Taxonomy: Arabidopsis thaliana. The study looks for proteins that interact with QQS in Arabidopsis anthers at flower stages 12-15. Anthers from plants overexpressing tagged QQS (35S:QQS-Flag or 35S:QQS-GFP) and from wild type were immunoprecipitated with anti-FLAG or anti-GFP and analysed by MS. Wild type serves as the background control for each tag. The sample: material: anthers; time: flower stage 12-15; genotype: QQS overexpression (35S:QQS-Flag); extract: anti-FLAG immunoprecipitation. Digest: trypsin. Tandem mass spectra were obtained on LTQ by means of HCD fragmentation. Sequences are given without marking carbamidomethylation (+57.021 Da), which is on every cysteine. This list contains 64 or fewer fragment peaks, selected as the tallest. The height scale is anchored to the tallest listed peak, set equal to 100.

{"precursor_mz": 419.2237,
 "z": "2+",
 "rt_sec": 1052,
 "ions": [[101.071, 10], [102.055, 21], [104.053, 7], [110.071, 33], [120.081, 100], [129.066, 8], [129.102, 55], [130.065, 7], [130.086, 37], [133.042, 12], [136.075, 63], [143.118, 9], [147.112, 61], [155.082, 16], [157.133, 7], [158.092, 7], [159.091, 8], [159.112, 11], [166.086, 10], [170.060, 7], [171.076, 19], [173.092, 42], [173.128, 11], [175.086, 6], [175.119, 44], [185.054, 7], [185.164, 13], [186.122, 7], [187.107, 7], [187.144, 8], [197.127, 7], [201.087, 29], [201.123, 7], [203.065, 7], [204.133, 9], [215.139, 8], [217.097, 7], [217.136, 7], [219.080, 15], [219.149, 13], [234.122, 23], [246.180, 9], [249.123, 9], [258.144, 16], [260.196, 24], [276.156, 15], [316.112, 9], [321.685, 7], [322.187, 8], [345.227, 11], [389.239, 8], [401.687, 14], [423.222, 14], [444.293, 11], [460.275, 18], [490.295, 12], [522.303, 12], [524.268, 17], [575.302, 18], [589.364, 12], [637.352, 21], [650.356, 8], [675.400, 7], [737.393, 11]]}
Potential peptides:
1. AEITFEK 99%
Elemental formula: C38H60N8O13
Observed mass: 836.433 Da
Residues the ladder does not order: A1-E2
Assignments:
| m/z | ion |
|---|---|
| 102.055 | Imm-E |
| 120.081 | Imm-F |
| 129.102 | y1-H2O |
| 130.086 | y1-NH3 |
| 147.112 | y1 |
| 173.092 | a2 |
| 201.087 | b2 |
| 258.144 | y2-H2O |
| 276.156 | y2 |
| 423.222 | y3 |
| 524.268 | y4 |
| 637.352 | y5 |